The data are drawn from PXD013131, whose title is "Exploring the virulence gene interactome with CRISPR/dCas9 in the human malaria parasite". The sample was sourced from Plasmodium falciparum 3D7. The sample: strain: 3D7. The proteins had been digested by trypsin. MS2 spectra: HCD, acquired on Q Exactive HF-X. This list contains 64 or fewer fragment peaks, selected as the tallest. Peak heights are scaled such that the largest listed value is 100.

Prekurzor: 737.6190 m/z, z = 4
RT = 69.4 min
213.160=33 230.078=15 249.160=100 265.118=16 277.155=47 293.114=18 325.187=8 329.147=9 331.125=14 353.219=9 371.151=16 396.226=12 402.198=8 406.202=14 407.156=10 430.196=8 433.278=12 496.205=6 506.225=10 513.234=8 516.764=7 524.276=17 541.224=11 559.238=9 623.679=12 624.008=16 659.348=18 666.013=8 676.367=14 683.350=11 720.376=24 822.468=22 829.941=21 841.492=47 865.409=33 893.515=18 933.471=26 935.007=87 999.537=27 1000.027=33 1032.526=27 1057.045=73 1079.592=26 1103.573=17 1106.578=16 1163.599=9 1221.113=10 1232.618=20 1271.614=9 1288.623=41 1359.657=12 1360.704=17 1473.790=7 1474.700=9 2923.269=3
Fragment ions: 433.278 (y4), 676.367 (y6 +NE), 933.471 (y8 +EQ), 1032.526 (y9 +V), 516.764 (y9 2+), 1103.573 (y10 +A), 1232.618 (y11 +E), 1360.704 (y12 +K), 1473.790 (y13 +I), 829.941 (y15 2+ +NA), 935.007 (y17 2+ +PL), 623.679 (y17 3+), 999.537 (y18 2+ +E), 1057.045 (y19 2+ +D), 1106.578 (y20 2+ +V), 1163.599 (y21 2+ +N), 1221.113 (y22 2+ +D), 277.155 (b2 +IY), 406.202 (b3 +E), 659.348 (y6-NH3), 249.160 (a2), 230.078 (DN internal), 265.118 (YE-CO internal), 293.114 (YE internal), 325.187 (PLN internal), 329.147 (DNV internal), 331.125 (TDN internal), 396.226 (PLNA internal), 430.196 (TDNV internal), 624.008 (y17 3+ iso1)
Sequences that fit: {"IYETDNVDEPLNAIKEAVEQNESAKK": "firm, 99%"}
Modified residues: none; Elemental formula: C126H203N33O48; Calculated monoisotopic mass: 2946.4458 Da; Share of listed intensity explained: 62%; Cleavages seen: 17 of 25; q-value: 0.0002; Source protein: Hexose transporter 1 (HT1, Q7KWJ5); Protein's organism: Plasmodium falciparum; Order not shown by the fragments: I1-Y2, P10-L11, N12-A13, E19-Q20, N21-E22, S23-K26